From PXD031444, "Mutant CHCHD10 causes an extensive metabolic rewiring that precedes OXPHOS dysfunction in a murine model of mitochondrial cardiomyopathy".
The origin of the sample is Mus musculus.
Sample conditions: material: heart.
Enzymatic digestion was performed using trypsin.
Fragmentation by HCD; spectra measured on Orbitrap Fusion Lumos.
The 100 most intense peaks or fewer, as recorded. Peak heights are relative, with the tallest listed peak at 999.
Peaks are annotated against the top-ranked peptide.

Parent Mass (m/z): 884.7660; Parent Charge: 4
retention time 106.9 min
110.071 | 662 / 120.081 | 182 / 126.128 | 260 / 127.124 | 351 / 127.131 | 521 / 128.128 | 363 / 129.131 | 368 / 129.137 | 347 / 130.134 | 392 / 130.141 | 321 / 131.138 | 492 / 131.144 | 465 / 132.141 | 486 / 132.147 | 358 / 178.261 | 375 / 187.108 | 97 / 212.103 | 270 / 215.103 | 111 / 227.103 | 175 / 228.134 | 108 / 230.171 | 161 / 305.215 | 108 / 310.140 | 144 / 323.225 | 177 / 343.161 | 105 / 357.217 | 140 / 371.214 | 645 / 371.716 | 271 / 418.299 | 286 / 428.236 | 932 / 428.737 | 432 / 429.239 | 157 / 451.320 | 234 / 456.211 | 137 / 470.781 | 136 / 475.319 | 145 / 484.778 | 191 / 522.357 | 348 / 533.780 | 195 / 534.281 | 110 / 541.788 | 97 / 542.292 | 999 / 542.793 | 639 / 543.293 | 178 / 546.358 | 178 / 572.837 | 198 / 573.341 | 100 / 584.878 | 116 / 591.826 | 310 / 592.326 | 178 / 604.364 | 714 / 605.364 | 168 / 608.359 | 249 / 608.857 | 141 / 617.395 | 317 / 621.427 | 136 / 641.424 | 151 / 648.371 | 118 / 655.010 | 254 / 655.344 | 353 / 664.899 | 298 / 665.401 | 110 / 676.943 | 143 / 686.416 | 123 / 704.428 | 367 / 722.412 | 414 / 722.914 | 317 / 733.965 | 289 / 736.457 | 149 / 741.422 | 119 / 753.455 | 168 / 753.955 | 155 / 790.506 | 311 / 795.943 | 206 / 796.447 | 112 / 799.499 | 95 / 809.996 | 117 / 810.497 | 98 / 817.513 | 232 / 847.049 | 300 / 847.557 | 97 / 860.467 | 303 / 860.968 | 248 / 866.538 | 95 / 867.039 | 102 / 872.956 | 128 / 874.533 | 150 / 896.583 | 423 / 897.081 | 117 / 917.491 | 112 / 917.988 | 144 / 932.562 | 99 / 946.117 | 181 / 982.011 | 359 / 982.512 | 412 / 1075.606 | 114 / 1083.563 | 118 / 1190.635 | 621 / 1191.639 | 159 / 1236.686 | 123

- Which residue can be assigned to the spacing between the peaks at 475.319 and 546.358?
  Spacing 71.039 -> alanine (A), residue mass 71.037.

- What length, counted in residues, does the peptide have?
  Peptide length = 26 residues.

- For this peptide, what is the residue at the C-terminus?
  K (lysine).

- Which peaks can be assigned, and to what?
  451.320 -> y1; 522.357 -> y2; 621.427 -> y3; 736.457 -> y4; 584.878 -> y5(2+); 641.424 -> y6(2+); 676.943 -> y7(2+); 733.965 -> y8(2+); 790.506 -> y9(2+); 847.049 -> y10(2+); 896.583 -> y11(2+); 946.117 -> y12(2+); 418.299 -> b1; 475.319 -> b2; 546.358 -> b3; 617.395 -> b4; 704.428 -> b5; 817.513 -> b6; 874.533 -> b7; 1075.606 -> b9; 1190.635 -> b10; 686.416 -> b5-H2O; 799.499 -> b6-H2O; 456.211 -> int. PETQ; 305.215 -> tag ion; 126.128 -> reporter; 127.124 -> reporter; 127.131 -> reporter; 128.128 -> reporter; 129.131 -> reporter; 129.137 -> reporter; 130.134 -> reporter; 130.141 -> reporter; 131.138 -> reporter; 131.144 -> reporter; 132.141 -> reporter; 132.147 -> reporter; 847.557 -> y10(2+) iso1; 897.081 -> y11(2+) iso1; 1191.639 -> b10 iso1

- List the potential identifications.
  [TMTpro]-LGAASLGSNDPETQVVLINAIK[TMTpro]DVAK[TMTpro] (prob. 99%)

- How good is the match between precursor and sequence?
  m/z (calc) = 884.7683; error = -2.7 ppm.